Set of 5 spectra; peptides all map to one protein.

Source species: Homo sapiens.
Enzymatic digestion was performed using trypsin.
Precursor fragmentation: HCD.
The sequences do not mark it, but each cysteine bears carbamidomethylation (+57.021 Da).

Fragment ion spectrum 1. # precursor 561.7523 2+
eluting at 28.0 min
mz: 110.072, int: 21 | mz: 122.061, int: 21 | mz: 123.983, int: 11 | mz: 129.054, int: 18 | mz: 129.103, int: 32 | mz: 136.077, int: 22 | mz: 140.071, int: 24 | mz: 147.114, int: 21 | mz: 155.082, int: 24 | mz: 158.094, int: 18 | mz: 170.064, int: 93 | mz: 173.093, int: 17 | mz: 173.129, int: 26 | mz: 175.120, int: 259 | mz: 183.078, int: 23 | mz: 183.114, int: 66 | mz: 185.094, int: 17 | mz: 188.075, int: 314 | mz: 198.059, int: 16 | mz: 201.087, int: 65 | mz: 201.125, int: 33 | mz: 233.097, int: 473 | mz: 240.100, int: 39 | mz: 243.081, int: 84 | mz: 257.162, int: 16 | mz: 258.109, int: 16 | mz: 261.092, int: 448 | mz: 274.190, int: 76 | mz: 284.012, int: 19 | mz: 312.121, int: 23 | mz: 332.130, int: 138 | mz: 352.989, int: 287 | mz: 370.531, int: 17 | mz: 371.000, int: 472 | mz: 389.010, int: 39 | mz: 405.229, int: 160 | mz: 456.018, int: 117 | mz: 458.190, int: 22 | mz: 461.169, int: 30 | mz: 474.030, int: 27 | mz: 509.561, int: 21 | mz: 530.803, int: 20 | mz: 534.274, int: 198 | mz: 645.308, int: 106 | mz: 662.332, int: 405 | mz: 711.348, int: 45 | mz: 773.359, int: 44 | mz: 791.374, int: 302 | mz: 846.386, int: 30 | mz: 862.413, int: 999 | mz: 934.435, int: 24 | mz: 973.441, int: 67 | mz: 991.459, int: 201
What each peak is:
ion	m/z
y1-17	158.094
int EA-28	173.093
y1	175.120
int EA-18	183.078
int EA	201.087
a2	233.097
int EQ-18	240.100
b2-18	243.081
y2-17	257.162
int EQ	258.109
b2	261.092
y2	274.190
b3	332.130
y3	405.229
int EAEQ	458.190
b4	461.169
y4	534.274
y5-17	645.308
y5	662.332
y6-18	773.359
y6	791.374
y7	862.413
y8-18	973.441
y8	991.459
Best candidate: MEAEQEMVR, 0.99

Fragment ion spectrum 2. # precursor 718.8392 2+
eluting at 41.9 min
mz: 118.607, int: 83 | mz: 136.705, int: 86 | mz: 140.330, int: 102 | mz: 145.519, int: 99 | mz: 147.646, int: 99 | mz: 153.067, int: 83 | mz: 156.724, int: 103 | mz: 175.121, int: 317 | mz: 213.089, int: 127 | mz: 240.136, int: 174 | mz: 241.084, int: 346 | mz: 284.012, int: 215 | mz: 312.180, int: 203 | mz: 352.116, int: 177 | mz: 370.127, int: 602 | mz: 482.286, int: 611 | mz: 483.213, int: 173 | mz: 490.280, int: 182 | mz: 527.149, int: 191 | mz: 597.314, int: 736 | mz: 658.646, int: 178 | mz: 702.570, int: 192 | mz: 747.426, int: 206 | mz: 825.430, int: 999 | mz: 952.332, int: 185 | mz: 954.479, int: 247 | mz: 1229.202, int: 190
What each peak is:
ion	m/z
y1	175.121
a2	213.089
b2	241.084
y2	312.180
b3-18	352.116
b3	370.127
y4	482.286
b4	483.213
y5	597.314
y7	825.430
y8	954.479
Best candidate: [-17.0265]-QEELEDLDAVHR, 0.99

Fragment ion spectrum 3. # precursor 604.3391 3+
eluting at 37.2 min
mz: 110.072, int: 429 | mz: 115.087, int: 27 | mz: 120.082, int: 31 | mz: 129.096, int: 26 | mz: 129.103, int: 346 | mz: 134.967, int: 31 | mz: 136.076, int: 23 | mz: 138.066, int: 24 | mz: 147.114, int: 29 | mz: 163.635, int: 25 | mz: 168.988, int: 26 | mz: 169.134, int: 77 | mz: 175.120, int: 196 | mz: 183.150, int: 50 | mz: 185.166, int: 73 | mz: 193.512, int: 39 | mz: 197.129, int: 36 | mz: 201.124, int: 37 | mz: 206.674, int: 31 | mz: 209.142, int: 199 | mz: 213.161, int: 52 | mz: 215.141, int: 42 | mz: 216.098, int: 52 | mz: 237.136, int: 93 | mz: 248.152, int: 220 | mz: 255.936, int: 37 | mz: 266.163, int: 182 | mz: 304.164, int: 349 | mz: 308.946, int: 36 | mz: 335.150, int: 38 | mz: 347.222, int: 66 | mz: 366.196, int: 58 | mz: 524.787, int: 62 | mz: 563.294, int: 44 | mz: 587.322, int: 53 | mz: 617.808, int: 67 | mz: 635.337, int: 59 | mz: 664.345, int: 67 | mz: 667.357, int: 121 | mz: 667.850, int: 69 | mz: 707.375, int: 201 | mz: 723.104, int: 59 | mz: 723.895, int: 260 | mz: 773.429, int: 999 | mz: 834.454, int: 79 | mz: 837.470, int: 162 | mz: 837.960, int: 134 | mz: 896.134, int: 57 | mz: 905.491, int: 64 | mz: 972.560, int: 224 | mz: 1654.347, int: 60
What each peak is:
ion	m/z
imm. H	110.072
imm. F	120.082
y1	175.120
int VL-28	185.166
int VL	213.161
b2-18	248.152
b2	266.163
y2	304.164
b3-18	347.222
y8(2+)	524.787
y11(2+)	667.357
y12(2+)	723.895
y13(2+)	773.429
y14(2+)	837.470
Best candidate: HKVLVGEFAQIREER, 0.99

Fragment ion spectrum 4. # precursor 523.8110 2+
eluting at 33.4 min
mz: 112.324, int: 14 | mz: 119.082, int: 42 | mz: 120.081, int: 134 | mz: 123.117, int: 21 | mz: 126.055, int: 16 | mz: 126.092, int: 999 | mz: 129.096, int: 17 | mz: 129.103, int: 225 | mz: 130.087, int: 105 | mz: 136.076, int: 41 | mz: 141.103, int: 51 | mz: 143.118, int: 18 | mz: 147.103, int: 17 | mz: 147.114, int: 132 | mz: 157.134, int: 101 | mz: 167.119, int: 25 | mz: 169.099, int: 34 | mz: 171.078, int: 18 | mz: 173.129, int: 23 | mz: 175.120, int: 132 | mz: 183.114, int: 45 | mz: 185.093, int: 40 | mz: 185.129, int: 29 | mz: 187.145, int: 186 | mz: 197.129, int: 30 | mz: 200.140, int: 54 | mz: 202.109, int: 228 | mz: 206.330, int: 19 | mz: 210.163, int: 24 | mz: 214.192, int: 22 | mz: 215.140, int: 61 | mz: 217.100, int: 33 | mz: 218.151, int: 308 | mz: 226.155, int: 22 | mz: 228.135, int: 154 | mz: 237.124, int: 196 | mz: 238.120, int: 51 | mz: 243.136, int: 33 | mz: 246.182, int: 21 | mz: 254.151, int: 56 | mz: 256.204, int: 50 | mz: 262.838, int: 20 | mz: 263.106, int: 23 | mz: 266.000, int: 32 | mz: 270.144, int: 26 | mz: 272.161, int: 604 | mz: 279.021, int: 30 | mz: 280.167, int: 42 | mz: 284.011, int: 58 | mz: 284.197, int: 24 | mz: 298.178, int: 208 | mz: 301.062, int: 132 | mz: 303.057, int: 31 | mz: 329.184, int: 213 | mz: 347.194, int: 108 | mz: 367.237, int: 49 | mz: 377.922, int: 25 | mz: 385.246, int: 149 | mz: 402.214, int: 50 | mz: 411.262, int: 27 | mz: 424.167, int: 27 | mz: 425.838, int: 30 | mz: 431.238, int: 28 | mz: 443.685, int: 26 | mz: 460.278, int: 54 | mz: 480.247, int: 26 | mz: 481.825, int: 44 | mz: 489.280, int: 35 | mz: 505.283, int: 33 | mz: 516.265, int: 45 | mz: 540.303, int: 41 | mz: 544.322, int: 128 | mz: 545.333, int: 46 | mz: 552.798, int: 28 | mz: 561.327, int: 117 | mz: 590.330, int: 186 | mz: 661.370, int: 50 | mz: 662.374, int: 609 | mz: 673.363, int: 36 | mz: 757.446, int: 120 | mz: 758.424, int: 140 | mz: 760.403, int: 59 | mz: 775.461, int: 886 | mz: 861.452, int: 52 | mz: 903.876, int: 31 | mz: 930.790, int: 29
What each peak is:
ion	m/z
y1-18	129.103
y1-17	130.087
y1	147.114
int LT-28	187.145
int LT-18	197.129
y2-18	200.140
int LT	215.140
y2	218.151
int IE	243.136
b2-18	254.151
b2	272.161
y3-18	329.184
y3	347.194
b3-18	367.237
b3	385.246
y4	460.278
y5	561.327
y6	662.374
y7-18	757.446
y7	775.461
Best candidate: [+42.0106]-TKLTTIEAK, 0.99

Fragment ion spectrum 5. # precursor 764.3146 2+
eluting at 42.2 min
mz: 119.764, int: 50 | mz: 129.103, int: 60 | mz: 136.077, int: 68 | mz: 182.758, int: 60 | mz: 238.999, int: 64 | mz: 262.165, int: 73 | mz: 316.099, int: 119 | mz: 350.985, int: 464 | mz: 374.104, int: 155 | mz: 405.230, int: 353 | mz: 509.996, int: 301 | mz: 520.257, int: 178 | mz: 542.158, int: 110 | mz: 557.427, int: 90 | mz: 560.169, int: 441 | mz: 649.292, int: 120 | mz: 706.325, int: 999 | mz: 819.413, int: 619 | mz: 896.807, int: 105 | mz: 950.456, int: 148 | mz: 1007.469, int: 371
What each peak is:
ion	m/z
b3-18	374.104
y3	405.230
y4	520.257
b5-18	560.169
y5	649.292
y6	706.325
y7	819.413
y8	950.456
y9	1007.469
Best candidate: EDM[+15.9949]EGMLGEDVMR, 0.99

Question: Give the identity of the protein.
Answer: Dynein regulatory complex protein 10 (IQCD, Q96DY2).

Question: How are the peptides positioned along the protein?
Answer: TKLTTIEAK (42-50), EDMEGMLGEDVMR (77-89), QEELEDLDAVHR (345-356), HKVLVGEFAQIREER (369-383), MEAEQEMVR (391-399).

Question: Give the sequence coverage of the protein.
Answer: The protein has 449 residues and they cover 58 of them (13%).